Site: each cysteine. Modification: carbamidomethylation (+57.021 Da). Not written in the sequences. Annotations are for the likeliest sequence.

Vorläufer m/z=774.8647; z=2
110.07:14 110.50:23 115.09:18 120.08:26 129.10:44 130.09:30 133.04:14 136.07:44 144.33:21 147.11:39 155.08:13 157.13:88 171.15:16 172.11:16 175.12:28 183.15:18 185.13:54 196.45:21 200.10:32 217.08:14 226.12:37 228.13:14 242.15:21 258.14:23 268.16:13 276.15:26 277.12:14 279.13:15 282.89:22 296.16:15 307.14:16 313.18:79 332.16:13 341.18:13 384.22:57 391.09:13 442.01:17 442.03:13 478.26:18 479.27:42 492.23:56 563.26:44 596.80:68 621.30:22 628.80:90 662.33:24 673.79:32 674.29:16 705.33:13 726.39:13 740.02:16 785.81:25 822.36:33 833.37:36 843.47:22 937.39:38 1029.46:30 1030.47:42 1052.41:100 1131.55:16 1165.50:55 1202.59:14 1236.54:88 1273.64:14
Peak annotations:
129.10,y1-H2O
130.09,y1-NH3
133.04,immonium C(cam)
147.11,y1
157.13,a2
172.11,internal QA-CO
185.13,b2
200.10,internal QA
217.08,internal SE
242.15,internal LQ
258.14,y2-H2O
276.15,y2
296.16,b3-NH3
313.18,b3
384.22,b4
391.09,internal DDC
492.23,y4
563.26,y5
662.33,y6
673.79,y12-H2O²⁺
674.29,y12-NH3²⁺
822.36,y7
937.39,y8
1052.41,y9
1165.50,y10
1236.54,y11
Top candidate: ALQALDDCVASEEK
Match confidence: 99%
Modified residues: only the fixed ones
Elemental formula: C63H105N17O26S
Intensity explained: 53%
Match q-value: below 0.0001
Source protein: Spectrin repeat containing, nuclear envelope family member 3 (SYNE3, A0A671XAG0)
Taxon: Sparus aurata
Neutral mass: 1547.715 Da
Stretches of unproven order: A1-L2, S11-E12

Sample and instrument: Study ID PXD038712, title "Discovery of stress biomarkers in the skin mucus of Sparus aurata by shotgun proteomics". organism=Sparus aurata. Sample details: material: skin mucus; treatment: repeated net-handling. The digestion used trypsin. Acquisition instrument: Q Exactive.